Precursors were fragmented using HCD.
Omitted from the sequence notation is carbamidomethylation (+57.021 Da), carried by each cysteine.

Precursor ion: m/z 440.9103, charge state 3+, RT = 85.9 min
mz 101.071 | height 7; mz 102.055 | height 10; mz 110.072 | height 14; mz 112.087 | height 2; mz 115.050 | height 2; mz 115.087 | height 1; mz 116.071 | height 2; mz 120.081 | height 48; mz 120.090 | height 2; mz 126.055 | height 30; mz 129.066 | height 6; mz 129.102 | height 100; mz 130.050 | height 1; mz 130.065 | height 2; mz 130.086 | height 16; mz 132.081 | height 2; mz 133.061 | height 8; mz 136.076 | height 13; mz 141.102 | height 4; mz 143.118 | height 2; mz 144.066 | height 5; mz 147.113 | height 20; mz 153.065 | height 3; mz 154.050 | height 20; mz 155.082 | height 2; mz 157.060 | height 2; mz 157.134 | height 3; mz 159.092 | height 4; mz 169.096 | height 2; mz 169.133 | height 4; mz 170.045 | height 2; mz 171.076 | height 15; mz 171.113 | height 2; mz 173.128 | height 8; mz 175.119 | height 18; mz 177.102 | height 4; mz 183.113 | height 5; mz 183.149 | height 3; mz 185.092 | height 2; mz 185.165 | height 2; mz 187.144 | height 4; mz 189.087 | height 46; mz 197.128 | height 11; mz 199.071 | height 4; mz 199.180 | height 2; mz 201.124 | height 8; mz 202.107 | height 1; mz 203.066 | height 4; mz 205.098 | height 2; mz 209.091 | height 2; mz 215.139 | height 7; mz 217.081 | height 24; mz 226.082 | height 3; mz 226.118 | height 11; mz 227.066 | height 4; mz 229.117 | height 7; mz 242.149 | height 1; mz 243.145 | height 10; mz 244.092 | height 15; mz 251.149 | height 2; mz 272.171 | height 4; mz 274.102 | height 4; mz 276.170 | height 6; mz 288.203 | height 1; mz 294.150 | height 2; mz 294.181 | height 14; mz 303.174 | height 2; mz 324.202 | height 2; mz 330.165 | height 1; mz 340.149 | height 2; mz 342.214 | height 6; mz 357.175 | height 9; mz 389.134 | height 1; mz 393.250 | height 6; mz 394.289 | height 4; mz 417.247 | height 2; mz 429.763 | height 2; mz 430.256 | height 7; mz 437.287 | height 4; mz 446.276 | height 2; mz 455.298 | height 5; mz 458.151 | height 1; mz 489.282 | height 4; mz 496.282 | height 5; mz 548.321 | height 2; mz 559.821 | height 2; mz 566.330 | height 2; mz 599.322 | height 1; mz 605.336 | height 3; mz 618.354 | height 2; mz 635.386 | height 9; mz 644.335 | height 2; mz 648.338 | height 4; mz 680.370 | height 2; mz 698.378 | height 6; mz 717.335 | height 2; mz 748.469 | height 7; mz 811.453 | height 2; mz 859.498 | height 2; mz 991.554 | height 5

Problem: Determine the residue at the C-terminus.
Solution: Lysine (K).

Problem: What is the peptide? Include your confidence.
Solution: {"SEIDQINKVFK": "firm, 99%"}

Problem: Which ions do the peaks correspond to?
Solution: imm. Q (101.071); imm. E (102.055); imm. F (120.081); y1-H2O (129.102); y1-NH3 (130.086); y1 (147.113); a2 (189.087); y3^2+ (197.128); b2-H2O (199.071); b2 (217.081); y2-H2O (276.170); y2 (294.181); b3 (330.165); int NKV (342.214); int IDQ (357.175); y3 (393.250); y7-NH3^2+ (430.256); int INKV (455.298); int NKVF (489.282); y8^2+ (496.282); y5-NH3 (618.354); y5 (635.386); y6 (748.469); y7-NH3 (859.498); y8 (991.554)